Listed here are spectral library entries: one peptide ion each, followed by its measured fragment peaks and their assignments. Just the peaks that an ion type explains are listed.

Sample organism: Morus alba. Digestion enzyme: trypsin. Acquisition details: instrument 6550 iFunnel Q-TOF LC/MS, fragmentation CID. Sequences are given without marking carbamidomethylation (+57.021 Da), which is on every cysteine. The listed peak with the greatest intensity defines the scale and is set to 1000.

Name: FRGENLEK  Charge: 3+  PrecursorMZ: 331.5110
86.0959 [1000] [immonium L/I]
147.1116 [806] [y1]
490.2340 [429] [b4]
120.0811 [415] [immonium F]
325.8340 [369] [precursor-NH3^3+]
129.1014 [325] [y1-H2O]
604.2818 [323] [b5]
258.1421 [296] [y2-H2O]
276.1549 [237] [y2]
84.0802 [234] [immonium K-NH3]
389.2345 [234] [y3]
195.1216 [180] [y3^2+]
587.2651 [142] [b5-NH3]
287.1516 [136] [b2-NH3]
294.1371 [133] [b5-NH3^2+]
130.0876 [130] [y1-NH3]
293.6360 [121] [b5-H2O^2+]
304.1785 [109] [b2]
343.1724 [96] [internal-RGE]
336.6623 [85] [y6-NH3^2+]
121.0826 [83] [immonium F isotope]
361.1947 [74] [b3]
243.1334 [61] [y4-H2O^2+]
Match probability: 0.99

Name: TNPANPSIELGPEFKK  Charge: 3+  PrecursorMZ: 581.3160
764.4190 [1000] [y14^2+ isotope]
763.9139 [902] [y14^2+]
216.0972 [885] [b2]
509.6073 [615] [y14^3+]
188.1015 [408] [a2]
74.0598 [322] [y1^2+]
84.0442 [192] [immonium E-H2O]
129.1016 [188] [y1-H2O]
199.0698 [187] [b2-NH3]
283.1408 [178] [internal-NPA]
86.0966 [170] [immonium L/I]
705.3925 [130] [y6]
679.8652 [124] [y12^2+]
947.5280 [114] [y8]
324.6870 [105] [y5^2+]
353.2014 [103] [y6^2+]
147.1106 [97] [y1]
622.8485 [95] [y11^2+]
818.4902 [93] [y7]
474.2541 [85] [y8^2+]
Match probability: 0.90